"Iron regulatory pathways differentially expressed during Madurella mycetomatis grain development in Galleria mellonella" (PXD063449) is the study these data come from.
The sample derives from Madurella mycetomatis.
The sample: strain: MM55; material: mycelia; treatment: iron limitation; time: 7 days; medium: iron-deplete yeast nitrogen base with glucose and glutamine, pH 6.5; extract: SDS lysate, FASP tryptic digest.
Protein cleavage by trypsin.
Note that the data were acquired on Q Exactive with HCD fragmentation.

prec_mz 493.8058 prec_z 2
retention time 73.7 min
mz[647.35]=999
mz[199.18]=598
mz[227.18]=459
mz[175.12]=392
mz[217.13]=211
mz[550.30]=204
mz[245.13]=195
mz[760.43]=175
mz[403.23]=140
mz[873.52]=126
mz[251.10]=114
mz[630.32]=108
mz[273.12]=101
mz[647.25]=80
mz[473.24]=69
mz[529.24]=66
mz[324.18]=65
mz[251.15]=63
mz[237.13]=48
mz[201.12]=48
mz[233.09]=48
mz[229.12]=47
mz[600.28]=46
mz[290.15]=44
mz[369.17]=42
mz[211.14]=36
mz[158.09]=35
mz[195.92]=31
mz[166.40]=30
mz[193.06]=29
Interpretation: ILIPFLDR
How sure: very high, 99%
Mods: none; Chemical formula: C48H79N11O11; Mass error: +1.0 ppm; Intensity explained: 87%; Bonds covered: 7 of 7; Taxon: Madurella mycetomatis; Measured neutral mass: 985.597 Da; Peptide ends: one end was not made by the enzyme
Marked peaks: y1+ +R 175.12 | y2+ +D 290.15 | y3+ +L 403.23 | y4+ +F 550.30 | y5+ +P 647.35 | y5++ 324.18 | y6+ +I 760.43 | y7+ +L 873.52 | b2+ +IL 227.18 | y1-NH3+ 158.09 | y2-NH3+ 273.12 | y5-NH3+ 630.32 | a2+ 199.18 | int. LD-CO 201.12 | int. IP 211.14 | int. PF-CO 217.13 | int. LD 229.12 | int. PF 245.13 | int. PFLD 473.24